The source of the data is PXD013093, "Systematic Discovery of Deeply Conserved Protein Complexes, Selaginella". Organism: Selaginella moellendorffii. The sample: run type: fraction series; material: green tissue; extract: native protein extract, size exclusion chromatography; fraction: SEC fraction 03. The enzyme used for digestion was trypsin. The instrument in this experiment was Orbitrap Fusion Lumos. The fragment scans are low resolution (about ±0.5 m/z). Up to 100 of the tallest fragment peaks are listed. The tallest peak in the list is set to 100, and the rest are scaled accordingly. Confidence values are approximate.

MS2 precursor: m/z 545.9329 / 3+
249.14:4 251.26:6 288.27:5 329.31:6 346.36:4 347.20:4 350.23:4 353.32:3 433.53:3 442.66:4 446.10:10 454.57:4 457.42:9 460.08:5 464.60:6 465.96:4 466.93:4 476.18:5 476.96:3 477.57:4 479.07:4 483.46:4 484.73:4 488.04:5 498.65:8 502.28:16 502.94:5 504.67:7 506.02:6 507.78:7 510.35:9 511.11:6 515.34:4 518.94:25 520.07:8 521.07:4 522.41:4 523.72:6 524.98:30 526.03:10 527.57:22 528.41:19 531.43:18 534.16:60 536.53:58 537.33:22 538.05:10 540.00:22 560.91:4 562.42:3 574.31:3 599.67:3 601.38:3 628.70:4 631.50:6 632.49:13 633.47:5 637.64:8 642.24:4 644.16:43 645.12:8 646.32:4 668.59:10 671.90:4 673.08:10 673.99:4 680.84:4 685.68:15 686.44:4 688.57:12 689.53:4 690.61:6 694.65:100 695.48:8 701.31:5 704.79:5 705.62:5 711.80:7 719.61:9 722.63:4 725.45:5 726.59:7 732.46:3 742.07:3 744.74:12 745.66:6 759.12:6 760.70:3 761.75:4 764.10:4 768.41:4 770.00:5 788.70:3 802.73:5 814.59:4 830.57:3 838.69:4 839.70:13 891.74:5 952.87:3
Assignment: SVWSDLTTDEQNLK
Estimated probability: 0.90
Molecular formula: C70H110N18O27
Calculated monoisotopic mass: 1634.7788 Da
Precursor error: -1.2 ppm
Explained intensity: 10%
Cleavages seen: 4 of 13
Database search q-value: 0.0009
Order taken from the database: S1-W3, S4-D5, L6-T8, D9-E10, Q11-K14
Explained peaks:
- y4, 502.28
- y9²⁺, 531.43
- y11²⁺, 632.49
- b8²⁺, 446.10
- b6 or b12²⁺, 688.57
- prec-H2O³⁺, 540.00